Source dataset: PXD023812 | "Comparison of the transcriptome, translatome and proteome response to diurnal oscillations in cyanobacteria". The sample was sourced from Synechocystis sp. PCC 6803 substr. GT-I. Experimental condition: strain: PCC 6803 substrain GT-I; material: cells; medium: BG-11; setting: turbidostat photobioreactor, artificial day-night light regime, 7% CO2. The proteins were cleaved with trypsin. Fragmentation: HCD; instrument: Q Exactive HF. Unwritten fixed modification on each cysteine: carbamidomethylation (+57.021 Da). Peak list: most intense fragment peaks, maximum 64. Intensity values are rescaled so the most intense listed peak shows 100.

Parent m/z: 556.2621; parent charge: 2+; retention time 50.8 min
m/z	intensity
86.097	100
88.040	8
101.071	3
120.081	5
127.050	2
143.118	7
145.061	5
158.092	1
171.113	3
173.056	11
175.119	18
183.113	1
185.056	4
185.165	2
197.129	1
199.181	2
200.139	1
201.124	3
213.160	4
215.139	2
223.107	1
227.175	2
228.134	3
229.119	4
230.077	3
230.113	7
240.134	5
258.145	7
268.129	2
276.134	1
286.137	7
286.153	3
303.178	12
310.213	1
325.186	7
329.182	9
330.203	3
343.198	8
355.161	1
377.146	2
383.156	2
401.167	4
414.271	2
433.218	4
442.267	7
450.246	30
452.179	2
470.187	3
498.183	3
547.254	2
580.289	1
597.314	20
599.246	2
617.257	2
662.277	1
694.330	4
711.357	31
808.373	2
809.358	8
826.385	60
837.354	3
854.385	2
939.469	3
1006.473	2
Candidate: DGLDNFFQR
Chance of being right: 99%
Modified residues: none | Theoretical neutral mass: 1110.5094 Da | Intensity explained: 79% | Backbone bonds with an ion: 7 of 8 | Organism: Synechocystis sp. | Precursor neutral mass: 1110.510 Da
Peak assignments: 86.097 -> imm L/I; 88.040 -> a1; 101.071 -> imm Q; 120.081 -> imm F; 143.118 -> internal GL-CO; 145.061 -> a2; 158.092 -> y1-NH3; 171.113 -> internal GL; 173.056 -> b2; 175.119 -> y1; 201.124 -> internal LD-CO; 229.119 -> internal LD; 230.077 -> internal DN; 258.145 -> a3; 268.129 -> b3-H2O; 276.134 -> internal FQ; 286.137 -> b3; 286.153 -> y2-NH3; 303.178 -> y2; 377.146 -> internal DNF; 383.156 -> b4-H2O; 401.167 -> b4; 433.218 -> y3-NH3; 450.246 -> y3; 498.183 -> b5-NH3; 547.254 -> precursor-H2O 2+; 580.289 -> y4-NH3; 597.314 -> y4; 662.277 -> b6; 694.330 -> y5-NH3; 711.357 -> y5; 808.373 -> y6-H2O; 826.385 -> y6; 939.469 -> y7